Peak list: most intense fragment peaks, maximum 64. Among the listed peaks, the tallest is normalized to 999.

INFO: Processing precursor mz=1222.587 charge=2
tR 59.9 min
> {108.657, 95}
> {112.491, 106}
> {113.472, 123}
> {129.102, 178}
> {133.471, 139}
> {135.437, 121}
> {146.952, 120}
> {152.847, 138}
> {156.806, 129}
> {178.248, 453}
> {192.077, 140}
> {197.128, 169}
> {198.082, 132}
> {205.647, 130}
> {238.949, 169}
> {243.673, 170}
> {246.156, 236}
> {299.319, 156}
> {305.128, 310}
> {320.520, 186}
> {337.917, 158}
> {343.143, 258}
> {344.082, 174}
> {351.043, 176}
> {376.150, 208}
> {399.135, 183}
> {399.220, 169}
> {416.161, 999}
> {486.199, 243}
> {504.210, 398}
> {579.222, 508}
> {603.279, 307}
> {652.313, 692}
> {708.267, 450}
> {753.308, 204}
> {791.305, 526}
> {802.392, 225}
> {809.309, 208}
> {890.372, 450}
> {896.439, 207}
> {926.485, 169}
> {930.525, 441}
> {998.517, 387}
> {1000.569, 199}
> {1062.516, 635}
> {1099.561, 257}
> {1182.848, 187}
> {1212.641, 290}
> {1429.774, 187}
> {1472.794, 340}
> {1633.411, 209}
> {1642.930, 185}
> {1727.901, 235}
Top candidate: [Acetyl]-MNQYETVFILTPVLSDEQM[Oxidation]K
Confidence: good, 90%
Chemical formula: C108H170N24O36S2
Bond coverage: 6 of 19
Protein: Small ribosomal subunit protein bS6 (rpsF, A0A0H5BL28)
Protein's organism: Prevotella intermedia
Labelled peaks: {"y1-H2O": 129.102, "b3-NH3": 399.135, "b3": 416.161, "b4": 579.222, "b5": 708.267, "y6": 753.308, "b6-H2O": 791.305, "y7-CH4SO": 802.392, "b6": 809.309, "b7-H2O": 890.372, "y9-CH4SO": 998.517, "y9": 1062.516, "y10-CH4SO": 1099.561, "y11-CH4SO": 1212.641, "y13-CH4SO": 1472.794}

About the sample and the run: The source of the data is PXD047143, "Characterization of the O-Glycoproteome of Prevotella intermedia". Sample from Prevotella intermedia ATCC 25611 = DSM 20706. Conditions of this sample: strain: ATCC 25611. The peptides result from digestion with trypsin. Data acquired on Orbitrap Fusion Lumos.